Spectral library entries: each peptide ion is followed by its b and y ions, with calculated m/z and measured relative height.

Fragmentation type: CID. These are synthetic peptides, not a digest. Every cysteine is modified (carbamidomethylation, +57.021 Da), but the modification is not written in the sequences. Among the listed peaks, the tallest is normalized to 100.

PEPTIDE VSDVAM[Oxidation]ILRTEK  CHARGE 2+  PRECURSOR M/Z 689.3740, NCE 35
302.135 30 b3
377.203 20 y3
472.240 10 b5
489.276 10 y8++
533.304 70 y4
538.810 100 y9++
596.324 50 y10++
619.276 10 b6
639.840 60 y11++
646.388 60 y5
732.360 10 b7
759.472 50 y6
845.444 10 b8
906.508 40 y7
977.545 70 y8
1001.545 30 b9
1102.593 10 b10
1231.635 60 b11

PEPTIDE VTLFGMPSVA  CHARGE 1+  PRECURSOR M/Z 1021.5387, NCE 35
373.208 26 y4
504.249 6 y5
518.297 3 b5
561.270 7 y6
649.338 45 b6
708.339 9 y7
746.391 2 b7
821.423 10 y8
833.423 8 b8
932.491 100 b9

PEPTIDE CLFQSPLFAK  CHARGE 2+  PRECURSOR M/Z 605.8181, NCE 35
218.150 5 y2
274.122 30 b2
365.218 8 y3
421.190 37 b3
469.261 5 y8++
478.302 1 y4
549.249 17 b4
575.355 24 y5
636.281 6 b5
662.387 52 y6
790.446 46 y7
846.418 4 b7
937.514 100 y8
993.486 9 b8
1050.598 2 y9
1064.523 6 b9

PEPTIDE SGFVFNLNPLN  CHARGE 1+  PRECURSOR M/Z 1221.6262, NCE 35
391.198 2 b4
457.241 10 y4
538.266 5 b5
570.325 4 y5
652.309 2 b6
684.367 6 y6
765.393 35 b7
831.436 25 y7
879.436 100 b8
930.504 6 y8
976.489 11 b9
1077.573 4 y9
1089.573 69 b10

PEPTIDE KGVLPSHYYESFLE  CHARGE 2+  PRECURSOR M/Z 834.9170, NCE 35
261.145 2 y2
398.276 5 b4
495.245 1 y4
523.277 2 b9++
582.361 1 b6
587.798 6 b10++
624.288 1 y5
631.314 14 b11++
704.848 50 b12++
719.420 5 b7
761.390 100 b13++
770.870 2 y13++
787.351 2 y6
882.483 6 b8
950.414 1 y7
1045.547 6 b9
1174.505 8 y9
1261.621 6 b11
1271.558 9 y10
1384.642 1 y11
1408.690 5 b12
1540.732 1 y13

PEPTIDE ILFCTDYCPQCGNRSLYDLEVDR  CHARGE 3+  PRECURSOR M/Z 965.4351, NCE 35
373.688 1 y6++
374.244 2 b3
518.257 2 y4
534.274 2 b4
631.341 8 y5
633.328 2 y10++
635.322 2 b5
690.349 3 y11++
718.860 7 y12++
746.368 4 y6
750.349 5 b6
798.875 7 y13++
862.905 4 y14++
893.379 5 b14++
909.431 48 y7
911.431 63 y15++
913.412 10 b7
936.895 100 b15++
991.446 41 y16++
993.437 2 b16++
1022.515 2 y8
1073.443 46 b8
1074.969 3 b17++
1109.547 3 y9
1130.491 36 y18++
1132.482 4 b18++
1170.496 1 b9
1181.015 58 y19++
1253.545 6 b20++
1261.031 53 y20++
1298.554 2 b10
1303.080 2 b21++
1334.565 64 y21++
1360.593 4 b22++
1391.107 2 y22++
1458.585 2 b11
1515.607 2 b12

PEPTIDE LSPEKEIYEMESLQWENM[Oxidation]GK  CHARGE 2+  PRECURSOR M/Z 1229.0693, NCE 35
465.213 6 y4
555.314 1 b5
594.255 11 y5
684.356 11 b6
780.334 31 y6
797.440 21 b7
830.853 2 y13++
908.393 22 y7
932.445 2 b15++
960.504 19 b8
996.967 2 b16++
1015.964 17 y16++
1021.477 21 y8
1080.485 3 y17++
1089.546 25 b9
1108.509 44 y9
1129.011 100 y18++
1156.016 4 b19++
1172.527 5 y19++
1220.587 14 b10
1237.552 7 y10
1349.629 33 b11
1368.592 31 y11
1436.661 9 b12
1497.635 24 y12
1549.745 21 b13
1660.698 45 y13
1677.804 25 b14
1773.782 14 y14
1863.883 8 b15
1902.825 10 y15
1992.926 7 b16